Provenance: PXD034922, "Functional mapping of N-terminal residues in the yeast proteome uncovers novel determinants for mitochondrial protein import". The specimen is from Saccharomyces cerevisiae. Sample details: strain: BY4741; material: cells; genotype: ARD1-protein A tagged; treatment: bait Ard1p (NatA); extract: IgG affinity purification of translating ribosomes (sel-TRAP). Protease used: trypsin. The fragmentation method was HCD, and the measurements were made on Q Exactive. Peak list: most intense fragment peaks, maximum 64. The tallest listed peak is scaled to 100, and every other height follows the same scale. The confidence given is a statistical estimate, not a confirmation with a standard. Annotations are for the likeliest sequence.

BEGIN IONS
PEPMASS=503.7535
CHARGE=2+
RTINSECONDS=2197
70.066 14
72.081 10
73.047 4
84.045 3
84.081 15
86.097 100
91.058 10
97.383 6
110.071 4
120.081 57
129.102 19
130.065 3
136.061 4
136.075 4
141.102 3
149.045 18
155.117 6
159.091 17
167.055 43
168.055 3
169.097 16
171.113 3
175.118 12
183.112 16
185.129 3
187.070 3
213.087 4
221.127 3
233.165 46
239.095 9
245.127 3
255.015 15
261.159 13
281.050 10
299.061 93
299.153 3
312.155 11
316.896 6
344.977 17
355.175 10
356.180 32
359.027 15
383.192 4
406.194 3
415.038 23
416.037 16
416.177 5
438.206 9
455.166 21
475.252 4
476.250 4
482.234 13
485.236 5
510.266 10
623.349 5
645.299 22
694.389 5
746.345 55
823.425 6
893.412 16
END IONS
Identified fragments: 86.097 = L/I immonium; 120.081 = F immonium; 136.075 = Y immonium; 175.118 = y_1; 233.165 = a_2; 261.159 = b_2; 438.206 = y_7-H2O++; 482.234 = y_4; 645.299 = y_5; 746.345 = y_6; 893.412 = y_7
Rank 1: IFTYGSYR, 99%
Mods: none | Chemical formula: C48H67N11O13 | Calculated mass: 1005.4920 Da | Intensity explained: 38% | Bond coverage: 5 of 7 | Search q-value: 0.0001 | Protein: Poly(A) polymerase (PAP1, P29468) | Protein positions: 84-91 | Organism: Saccharomyces cerevisiae | Order not fixed by the main ion series: G5-Y7